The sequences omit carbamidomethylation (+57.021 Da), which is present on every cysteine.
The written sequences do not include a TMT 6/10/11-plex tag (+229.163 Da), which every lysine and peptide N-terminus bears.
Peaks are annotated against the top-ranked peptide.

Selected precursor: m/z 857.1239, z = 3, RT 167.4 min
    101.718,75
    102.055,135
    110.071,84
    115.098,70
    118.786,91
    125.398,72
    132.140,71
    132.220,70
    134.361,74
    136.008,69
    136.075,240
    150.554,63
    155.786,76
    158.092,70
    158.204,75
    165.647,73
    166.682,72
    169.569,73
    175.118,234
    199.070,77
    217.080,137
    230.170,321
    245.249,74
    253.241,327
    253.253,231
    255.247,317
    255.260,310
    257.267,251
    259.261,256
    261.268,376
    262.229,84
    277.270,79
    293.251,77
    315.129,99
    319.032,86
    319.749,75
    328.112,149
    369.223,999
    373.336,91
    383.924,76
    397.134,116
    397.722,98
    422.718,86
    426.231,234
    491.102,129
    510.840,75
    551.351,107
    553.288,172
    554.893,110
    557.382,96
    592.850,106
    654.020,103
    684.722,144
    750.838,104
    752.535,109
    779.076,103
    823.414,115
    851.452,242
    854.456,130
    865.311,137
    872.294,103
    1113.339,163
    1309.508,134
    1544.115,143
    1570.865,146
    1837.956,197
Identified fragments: y1 = 175.118 | y3 = 369.223 | b3 = 553.288 | b5^2+ = 397.722 | b6 = 851.452 | b6^2+ = 426.231 | y1-NH3 = 158.092 | int AQD = 315.129 | imm(E) = 102.055 | imm(H) = 110.071 | imm(Y) = 136.075 | tag ion = 230.170
Match: EHGLQGILAQDAVYTIFDPPR (strong, 90%)
Molecular formula: C114[13C]4H182N29[15N]O34
Theoretical neutral mass: 2568.3539 Da
Precursor mass error: -1.6 ppm
Bonds covered: 5 of 20
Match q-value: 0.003
Taxon: Mytilus galloprovincialis
Observed mass: 2568.350 Da
Order not fixed by the main ion series: E1-G3, L4-Q5, I7-D18

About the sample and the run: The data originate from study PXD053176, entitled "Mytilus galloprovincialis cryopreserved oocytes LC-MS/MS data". The biological source of the sample is Mytilus galloprovincialis. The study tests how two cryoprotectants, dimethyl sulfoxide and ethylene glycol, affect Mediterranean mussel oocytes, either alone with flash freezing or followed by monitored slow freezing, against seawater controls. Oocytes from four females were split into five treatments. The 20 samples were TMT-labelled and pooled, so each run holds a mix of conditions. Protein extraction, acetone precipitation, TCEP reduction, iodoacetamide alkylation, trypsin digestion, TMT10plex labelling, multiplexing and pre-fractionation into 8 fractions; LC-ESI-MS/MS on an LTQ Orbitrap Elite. Recorded for this sample: material: oocytes; multiplexed conditions: seawater control, DMSO 1.5 M, ethylene glycol 1.5 M, each cryoprotectant with flash freezing or monitored slow freezing; fraction: 5. The protease here was trypsin. Recorded on LTQ Orbitrap Elite.